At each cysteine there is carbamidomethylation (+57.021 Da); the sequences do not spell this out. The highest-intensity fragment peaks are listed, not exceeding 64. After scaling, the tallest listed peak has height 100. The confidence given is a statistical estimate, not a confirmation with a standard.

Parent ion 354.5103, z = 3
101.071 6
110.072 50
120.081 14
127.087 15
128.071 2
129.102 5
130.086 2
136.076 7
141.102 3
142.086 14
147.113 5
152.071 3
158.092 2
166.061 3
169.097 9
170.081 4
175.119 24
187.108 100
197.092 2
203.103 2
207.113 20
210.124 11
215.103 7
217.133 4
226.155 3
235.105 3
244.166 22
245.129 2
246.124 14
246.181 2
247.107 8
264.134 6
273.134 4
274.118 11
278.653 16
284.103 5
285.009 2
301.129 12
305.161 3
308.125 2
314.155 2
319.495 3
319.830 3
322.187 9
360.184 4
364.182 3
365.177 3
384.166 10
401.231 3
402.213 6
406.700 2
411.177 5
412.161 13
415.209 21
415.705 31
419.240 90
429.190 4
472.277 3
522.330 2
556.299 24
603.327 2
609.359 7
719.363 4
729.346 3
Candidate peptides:
1. DVQYHPFR (prob. 99%)
Mods: none | Elemental formula: C49H68N14O13 | Calculated mass: 1060.5090 Da | Mass error: +0.0 ppm | Intensity explained: 64% | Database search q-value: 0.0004 | Protein: Large ribosomal subunit protein bL25 (rplY, Q2T1B8) | Protein positions: 79-86 | Observed mass: 1060.509 Da
Assignments: [(187.108, "a2"), (419.240, "y3"), (110.072, "immonium H"), (415.705, "y6-NH3++"), (175.119, "y1"), (556.299, "y4"), (278.653, "y4++"), (120.081, "immonium F"), (301.129, "YH internal"), (210.124, "y3++"), (322.187, "y2"), (136.076, "immonium Y"), (215.103, "b2"), (101.071, "immonium Q"), (402.213, "y3-NH3"), (273.134, "YH-CO internal"), (719.363, "y5"), (360.184, "y5++"), (217.133, "PF-CO internal"), (429.190, "QYH internal"), (401.231, "y3-H2O"), (305.161, "y2-NH3"), (197.092, "b2-H2O"), (245.129, "PF internal"), (158.092, "y1-NH3")]

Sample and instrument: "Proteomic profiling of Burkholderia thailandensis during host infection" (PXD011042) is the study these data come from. Species listed for the study: Homo sapiens and Burkholderia thailandensis. Experimental condition: extract: total lysate (input); fraction: gel band 10. The protease used was trypsin. Tandem mass spectra were obtained on Q Exactive.